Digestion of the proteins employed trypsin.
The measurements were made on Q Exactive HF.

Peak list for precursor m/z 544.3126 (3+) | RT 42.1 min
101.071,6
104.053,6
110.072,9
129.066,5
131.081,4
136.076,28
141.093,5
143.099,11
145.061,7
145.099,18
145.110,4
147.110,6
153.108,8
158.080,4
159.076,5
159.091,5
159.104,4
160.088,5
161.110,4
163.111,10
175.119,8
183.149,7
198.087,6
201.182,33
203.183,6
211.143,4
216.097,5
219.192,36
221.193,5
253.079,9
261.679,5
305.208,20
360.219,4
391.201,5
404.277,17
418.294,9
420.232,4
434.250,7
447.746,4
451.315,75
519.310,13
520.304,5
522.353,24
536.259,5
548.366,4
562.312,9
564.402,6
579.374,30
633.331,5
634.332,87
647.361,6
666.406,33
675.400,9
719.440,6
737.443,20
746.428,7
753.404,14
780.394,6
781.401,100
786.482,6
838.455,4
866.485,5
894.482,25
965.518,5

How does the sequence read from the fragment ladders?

Neutral mass 1629.916 Da (precursor m/z 544.3126, 3+).

In the y series, reading runs from the C-terminus and begins at water plus a proton (19.018):
y1 451.315: +432.297 = K(+304.21)
y2 522.353: +71.038 = A
y3 579.374: +57.021 = G
y4 666.406: +87.032 = S
y5 737.443: +71.037 = A
Final y -> MH+: 893.48 = a gap (residues unknown)

Starting from a proton (1.007), the b series reads from the N-terminus:
b1 404.277: +403.270 = V with the terminal +304.21
b2 519.310: +115.033 = D
b3 634.332: +115.022 = D
b4 781.401: +147.069 = F
b5 894.482: +113.081 = L/I
b6 965.518: +71.036 = A

The match is the peptide [iTRAQ8plex]-VDDFLASGAK[iTRAQ8plex]. Its calculated mass is 1629.919 Da. The steps do not tell L from I, so the letters chosen there are not shown by the ladders.

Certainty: very strong
Fragment assignments: {"internal GA-CO": 101.071, "internal GA": 129.066, "internal AS-CO": 131.081, "internal SG": 145.061, "internal AS": 159.076, "internal ASG-H2O": 198.087, "internal ASG": 216.097, "y2++": 261.679, "y5-H2O++": 360.219, "b1": 404.277, "y1": 451.315, "b2": 519.310, "y2": 522.353, "y3": 579.374, "b3": 634.332, "y4": 666.406, "y5": 737.443, "a4": 753.404, "b4": 781.401, "a5": 866.485, "b5": 894.482, "b6": 965.518}